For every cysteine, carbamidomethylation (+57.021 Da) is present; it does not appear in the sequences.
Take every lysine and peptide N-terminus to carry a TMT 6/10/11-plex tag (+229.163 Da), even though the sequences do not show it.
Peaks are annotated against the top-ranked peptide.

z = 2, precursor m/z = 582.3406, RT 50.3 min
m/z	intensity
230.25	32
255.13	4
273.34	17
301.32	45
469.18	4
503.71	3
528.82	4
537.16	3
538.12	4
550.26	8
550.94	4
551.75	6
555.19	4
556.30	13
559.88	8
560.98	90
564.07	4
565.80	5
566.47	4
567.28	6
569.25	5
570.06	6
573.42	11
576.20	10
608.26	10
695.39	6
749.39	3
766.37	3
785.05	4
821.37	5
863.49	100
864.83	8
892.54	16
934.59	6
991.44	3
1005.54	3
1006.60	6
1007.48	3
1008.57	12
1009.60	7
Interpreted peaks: y(6) (608.26), y(7) +S (695.39), y(8) +A (766.37), y(9) +P (863.49), b(1) +A (301.32), b(3) +PA (469.18), b(4) +S (556.30), b(7) +PPA (821.37), b(8) +A (892.54), y(2)-NH3 (255.13), y(8)-NH3 (749.39), a(1) (273.34), parent-H2O^2 (573.42)
Peptide call: APASPPAAPR
How sure: 0.99
Theoretical neutral mass: 1162.6661 Da | Mass error: +0.4 ppm | Bonds covered: 6 of 9 | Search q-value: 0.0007 | Organism: Paratrimastix pyriformis | Measured neutral mass: 1162.667 Da | Stretches of unproven order: P5-A7, P9-R10

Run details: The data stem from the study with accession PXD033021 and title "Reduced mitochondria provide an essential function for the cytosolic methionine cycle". The sample was obtained from Paratrimastix pyriformis. Recorded for this sample: material: cells; tmt channels: differential centrifugation subcellular fractions (LOPIT). Proteolytic enzyme: trypsin. The instrument was Orbitrap Fusion, and the fragmentation method was CID. Fragment m/z values are accurate only to about 0.5.